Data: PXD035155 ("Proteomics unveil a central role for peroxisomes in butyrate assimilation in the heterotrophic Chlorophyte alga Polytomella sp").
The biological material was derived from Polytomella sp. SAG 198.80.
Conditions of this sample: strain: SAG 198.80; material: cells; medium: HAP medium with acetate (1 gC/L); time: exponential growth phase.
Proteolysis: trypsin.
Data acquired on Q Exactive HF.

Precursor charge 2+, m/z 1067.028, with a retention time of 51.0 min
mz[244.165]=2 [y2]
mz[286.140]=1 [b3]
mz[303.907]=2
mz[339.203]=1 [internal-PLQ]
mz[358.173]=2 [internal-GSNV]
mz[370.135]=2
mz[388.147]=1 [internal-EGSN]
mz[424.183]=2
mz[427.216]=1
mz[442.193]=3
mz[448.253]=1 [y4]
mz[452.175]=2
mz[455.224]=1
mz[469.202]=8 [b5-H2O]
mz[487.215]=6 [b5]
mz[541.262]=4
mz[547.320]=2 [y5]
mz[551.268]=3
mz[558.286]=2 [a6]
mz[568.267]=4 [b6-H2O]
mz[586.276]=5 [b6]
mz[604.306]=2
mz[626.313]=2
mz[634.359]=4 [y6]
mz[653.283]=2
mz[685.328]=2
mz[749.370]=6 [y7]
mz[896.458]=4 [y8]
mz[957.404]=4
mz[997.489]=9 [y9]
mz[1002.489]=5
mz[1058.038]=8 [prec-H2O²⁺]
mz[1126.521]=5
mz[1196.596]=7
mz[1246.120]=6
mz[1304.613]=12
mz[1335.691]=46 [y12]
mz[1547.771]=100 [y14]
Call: VEGSNVPDPLQTFDSVGFPK
P(correct): 99%
Explained intensity: 76%
Bond coverage: 11 of 19
Neutral mass: 2132.041 Da